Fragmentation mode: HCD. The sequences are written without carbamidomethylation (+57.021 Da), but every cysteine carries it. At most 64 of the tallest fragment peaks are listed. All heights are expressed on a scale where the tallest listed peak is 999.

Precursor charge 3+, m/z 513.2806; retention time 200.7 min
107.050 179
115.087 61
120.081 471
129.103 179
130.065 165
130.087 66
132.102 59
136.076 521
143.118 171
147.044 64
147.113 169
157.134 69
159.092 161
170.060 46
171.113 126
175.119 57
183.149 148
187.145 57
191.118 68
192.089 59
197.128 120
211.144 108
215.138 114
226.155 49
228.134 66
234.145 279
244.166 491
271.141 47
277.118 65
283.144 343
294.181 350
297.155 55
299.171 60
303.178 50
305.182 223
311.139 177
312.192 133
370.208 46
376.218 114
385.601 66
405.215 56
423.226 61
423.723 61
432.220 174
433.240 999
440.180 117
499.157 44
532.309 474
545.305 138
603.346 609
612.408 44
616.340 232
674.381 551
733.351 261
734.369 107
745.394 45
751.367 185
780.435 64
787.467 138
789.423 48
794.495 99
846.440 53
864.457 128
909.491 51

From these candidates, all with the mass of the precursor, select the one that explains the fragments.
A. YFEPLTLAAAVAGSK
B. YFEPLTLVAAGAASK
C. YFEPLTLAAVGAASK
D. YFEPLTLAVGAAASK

YFEPLTLAAVGAASK, labeled C.

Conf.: 99%
Fragment assignments: F immonium 120.081 | y1-H2O 129.103 | y1-NH3 130.087 | Y immonium 136.076 | int(AV-CO) 143.118 | y1 147.113 | int(AV) 171.113 | int(PL-CO) 183.149 | int(LT-CO) 187.145 | int(LT-H2O) 197.128 | int(PL) 211.144 | int(LT) 215.138 | int(AVG) 228.134 | y2 234.145 | int(FE) 277.118 | a2 283.144 | int(PLT-H2O) 294.181 | int(AAVG) 299.171 | y3 305.182 | b2 311.139 | int(PLT) 312.192 | y4 376.218 | y5 433.240 | b3 440.180 | y6 532.309 | y7 603.346 | y8 674.381 | b6-H2O 733.351 | b6 751.367 | y9 787.467 | b7-H2O 846.440 | b7 864.457